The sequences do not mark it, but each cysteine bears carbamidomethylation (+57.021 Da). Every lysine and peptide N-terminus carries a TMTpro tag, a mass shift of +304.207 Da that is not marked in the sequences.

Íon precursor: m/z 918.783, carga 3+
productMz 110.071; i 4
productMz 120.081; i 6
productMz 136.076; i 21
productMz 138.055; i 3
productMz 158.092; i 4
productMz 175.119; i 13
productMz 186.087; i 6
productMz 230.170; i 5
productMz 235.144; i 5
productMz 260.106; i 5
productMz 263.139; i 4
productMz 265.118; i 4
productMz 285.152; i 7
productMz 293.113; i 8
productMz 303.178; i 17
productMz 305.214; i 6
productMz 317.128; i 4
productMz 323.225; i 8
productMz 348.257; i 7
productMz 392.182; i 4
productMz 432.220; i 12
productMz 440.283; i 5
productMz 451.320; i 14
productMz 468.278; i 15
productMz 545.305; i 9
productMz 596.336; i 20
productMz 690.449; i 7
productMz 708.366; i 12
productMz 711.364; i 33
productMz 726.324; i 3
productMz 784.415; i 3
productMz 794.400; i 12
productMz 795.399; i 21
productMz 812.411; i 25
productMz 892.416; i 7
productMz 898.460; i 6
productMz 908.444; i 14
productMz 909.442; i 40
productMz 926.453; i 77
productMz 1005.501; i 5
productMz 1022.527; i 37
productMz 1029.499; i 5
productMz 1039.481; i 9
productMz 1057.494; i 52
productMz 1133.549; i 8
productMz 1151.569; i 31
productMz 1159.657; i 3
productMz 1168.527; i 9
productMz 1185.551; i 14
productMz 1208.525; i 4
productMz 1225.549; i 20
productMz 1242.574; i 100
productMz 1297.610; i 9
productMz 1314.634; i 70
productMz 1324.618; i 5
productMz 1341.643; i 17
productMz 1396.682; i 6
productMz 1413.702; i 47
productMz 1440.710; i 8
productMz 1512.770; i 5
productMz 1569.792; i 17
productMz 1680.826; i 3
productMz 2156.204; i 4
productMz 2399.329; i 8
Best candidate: YQDTNMQGVVYELNSYIEQR
Match probability: 99%
Could also be: none
Modifications: only the fixed ones; Formula: C114[13C]7H185N29[15N]2O40S; Monoisotopic mass: 2753.3291 Da; Protein match: cAMP and cAMP-inhibited cGMP 3',5'-cyclic phosphodiesterase 10A (Pde10a, Q9QYJ6); Residues: 76-95
Peak labels: 175.119 -> y1; 303.178 -> y2; 432.220 -> y3; 545.305 -> y4; 708.366 -> y5; 795.399 -> y6; 909.442 -> y7; 1022.527 -> y8; 1151.569 -> y9; 1314.634 -> y10; 1413.702 -> y11; 1512.770 -> y12; 1569.792 -> y13; 468.278 -> b1; 596.336 -> b2; 711.364 -> b3; 812.411 -> b4; 926.453 -> b5; 1057.494 -> b6; 1185.551 -> b7; 1242.574 -> b8; 1341.643 -> b9; 1440.710 -> b10; 158.092 -> y1-NH3; 892.416 -> y7-NH3; 1005.501 -> y8-NH3; 1133.549 -> y9-H2O; 1297.610 -> y10-NH3; 1396.682 -> y11-NH3; 1680.826 -> y14-NH3; 794.400 -> b4-H2O; 908.444 -> b5-H2O; 1039.481 -> b6-H2O; 1168.527 -> b7-NH3; 1225.549 -> b8-NH3; 1324.618 -> b9-NH3; 440.283 -> a1; 784.415 -> a4; 898.460 -> a5; 1029.499 -> a6; 186.087 -> int. QG; 235.144 -> int. VY-CO; 260.106 -> int. MQ; 263.139 -> int. VY; 265.118 -> int. YE-CO; 293.113 -> int. YE; 317.128 -> int. MQG; 392.182 -> int. VYE; 136.076 -> imm Y; 305.214 -> whole tag

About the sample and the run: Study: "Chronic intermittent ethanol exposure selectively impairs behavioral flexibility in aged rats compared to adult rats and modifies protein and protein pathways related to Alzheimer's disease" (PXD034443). The sample was sourced from Rattus norvegicus. The sample: material: hippocampus; time: aged (70 weeks old at start); tmt mix: ethanol gavage and water gavage rats; fraction: 22. Proteins were proteolysed with trypsin. Measured on Q Exactive HF.